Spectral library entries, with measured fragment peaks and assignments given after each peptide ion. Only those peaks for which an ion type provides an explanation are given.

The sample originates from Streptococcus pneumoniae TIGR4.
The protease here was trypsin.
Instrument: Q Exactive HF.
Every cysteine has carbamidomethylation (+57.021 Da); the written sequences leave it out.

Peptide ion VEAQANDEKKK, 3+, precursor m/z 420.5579
102.056, int 14 (imm E); 129.101, int 100 (y(1)-H2O); 147.113, int 56 (y(1)); 201.121, int 59 (a(2)); 257.198, int 12 (y(2)-H2O);
275.208, int 14 (y(2)); 403.302, int 7 (y(3)); 472.250, int 19 (y(8)-NH3(2+)); 516.279, int 9 (y(9)(2+)); 532.349, int 10 (y(4));
647.372, int 12 (y(5)); 761.416, int 15 (y(6)); 832.454, int 40 (y(7))
Reliability: 0.99

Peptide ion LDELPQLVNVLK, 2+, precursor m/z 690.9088
102.054, int 10 (imm E); 147.114, int 9 (y(1)); 201.124, int 36 (a(2)); 226.120, int 35 (int PQ); 229.119, int 100 (b(2));
245.077, int 25 (int DE); 260.198, int 12 (y(2)); 339.204, int 31 (int LPQ); 358.160, int 75 (b(3)); 447.272, int 11 (y(8)-NH3(2+));
473.308, int 29 (y(4)); 572.375, int 18 (y(5)); 651.380, int 19 (int PQLVNV); 685.461, int 13 (y(6)); 910.569, int 73 (y(8))
Reliability: 0.99

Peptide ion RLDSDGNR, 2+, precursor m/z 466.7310
86.096, int 8 (imm L/I); 112.088, int 30 (imm R-NH3); 157.109, int 11 (y(1)-H2O); 158.092, int 20 (y(1)-NH3); 175.119, int 78 (y(1));
272.136, int 8 (y(2)-NH3); 329.158, int 7 (y(3)-NH3); 346.188, int 100 (y(3)); 368.199, int 7 (b(3)-NH3); 385.220, int 40 (b(3));
457.724, int 11 (precursor-H2O(2+)); 458.221, int 58 (precursor-NH3(2+)); 472.252, int 8 (b(4)); 548.249, int 27 (y(5)); 570.251, int 11 (b(5)-NH3);
587.278, int 35 (b(5)); 644.305, int 6 (b(6)); 663.262, int 7 (y(6)); 758.328, int 6 (b(7)); 776.358, int 8 (y(7))
Reliability: 0.99